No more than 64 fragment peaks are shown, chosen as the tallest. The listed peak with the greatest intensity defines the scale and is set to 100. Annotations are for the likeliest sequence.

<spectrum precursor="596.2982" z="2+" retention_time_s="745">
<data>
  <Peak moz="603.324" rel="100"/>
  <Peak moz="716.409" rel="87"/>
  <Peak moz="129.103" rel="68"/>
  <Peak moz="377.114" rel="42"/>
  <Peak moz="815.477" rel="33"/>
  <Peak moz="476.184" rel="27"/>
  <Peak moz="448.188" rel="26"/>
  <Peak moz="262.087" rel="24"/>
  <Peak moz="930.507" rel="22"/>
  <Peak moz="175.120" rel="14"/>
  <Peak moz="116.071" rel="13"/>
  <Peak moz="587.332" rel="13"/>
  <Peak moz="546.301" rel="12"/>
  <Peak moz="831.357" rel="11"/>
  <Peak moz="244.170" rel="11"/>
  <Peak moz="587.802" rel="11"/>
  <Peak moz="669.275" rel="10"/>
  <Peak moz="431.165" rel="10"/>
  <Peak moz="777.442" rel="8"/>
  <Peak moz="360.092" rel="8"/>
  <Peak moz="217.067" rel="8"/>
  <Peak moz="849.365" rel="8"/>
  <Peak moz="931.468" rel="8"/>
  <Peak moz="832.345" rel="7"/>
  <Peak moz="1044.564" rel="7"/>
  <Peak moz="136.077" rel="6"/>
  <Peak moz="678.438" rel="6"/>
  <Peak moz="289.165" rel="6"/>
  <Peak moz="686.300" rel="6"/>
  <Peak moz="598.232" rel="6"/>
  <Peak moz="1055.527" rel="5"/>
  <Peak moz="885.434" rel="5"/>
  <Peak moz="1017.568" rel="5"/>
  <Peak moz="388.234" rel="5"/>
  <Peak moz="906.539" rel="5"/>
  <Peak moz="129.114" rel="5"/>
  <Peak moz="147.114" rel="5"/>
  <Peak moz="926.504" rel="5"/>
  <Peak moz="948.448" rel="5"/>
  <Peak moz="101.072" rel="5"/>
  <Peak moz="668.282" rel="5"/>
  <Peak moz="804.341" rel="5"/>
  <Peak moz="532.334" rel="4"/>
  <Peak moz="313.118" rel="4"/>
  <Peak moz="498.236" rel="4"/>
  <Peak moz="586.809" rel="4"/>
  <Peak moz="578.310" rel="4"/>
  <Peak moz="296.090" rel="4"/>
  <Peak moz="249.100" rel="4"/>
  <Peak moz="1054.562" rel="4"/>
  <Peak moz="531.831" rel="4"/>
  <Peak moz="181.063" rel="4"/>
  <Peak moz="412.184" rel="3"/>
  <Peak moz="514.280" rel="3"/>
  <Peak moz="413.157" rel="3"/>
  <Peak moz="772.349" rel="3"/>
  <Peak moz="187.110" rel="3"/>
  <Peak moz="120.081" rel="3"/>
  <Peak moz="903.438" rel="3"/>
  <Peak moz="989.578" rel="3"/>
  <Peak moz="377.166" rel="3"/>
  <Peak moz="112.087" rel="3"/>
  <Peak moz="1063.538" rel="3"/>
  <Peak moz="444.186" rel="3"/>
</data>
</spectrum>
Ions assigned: [(603.32, "y7"), (716.41, "y8"), (377.11, "b3"), (815.48, "y9"), (476.18, "b4"), (448.19, "a4"), (262.09, "b2"), (930.51, "y10"), (175.12, "y1"), (546.30, "y6"), (360.09, "b3-NH3"), (289.17, "y3"), (388.23, "y4"), (129.11, "Imm-R"), (313.12, "b3-CH4SO"), (412.18, "b4-CH4SO"), (903.44, "b9"), (112.09, "Imm-R-NH3")]
Proposed sequence: M[Oxidation]NDVIGGTVGGR, 99%
Calculated monoisotopic mass: 1190.5714 Da
Share of listed intensity explained: 56%
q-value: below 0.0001
Protein: Aldehyde oxidase and xanthine dehydrogenase, a/b hammerhead domain protein (DEACI_0281, A0A8S0W9Y3)
Measured neutral mass: 1190.582 Da

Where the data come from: The sample analysed here came from Acididesulfobacillus acetoxydans. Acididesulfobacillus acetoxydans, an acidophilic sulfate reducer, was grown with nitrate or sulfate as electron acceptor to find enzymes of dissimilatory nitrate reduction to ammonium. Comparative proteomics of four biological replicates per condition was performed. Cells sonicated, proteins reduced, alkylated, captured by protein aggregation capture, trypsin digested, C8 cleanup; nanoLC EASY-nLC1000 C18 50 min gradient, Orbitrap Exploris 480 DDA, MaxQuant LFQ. Experimental condition: strain: DSM 29876; material: cells; medium: anoxic basal medium with glycerol and yeast extract; time: mid-exponential phase; treatment: nitrate as electron acceptor (20 mM nitrate). The digestion used trypsin. Instrument = Orbitrap Exploris 480; fragmentation = HCD.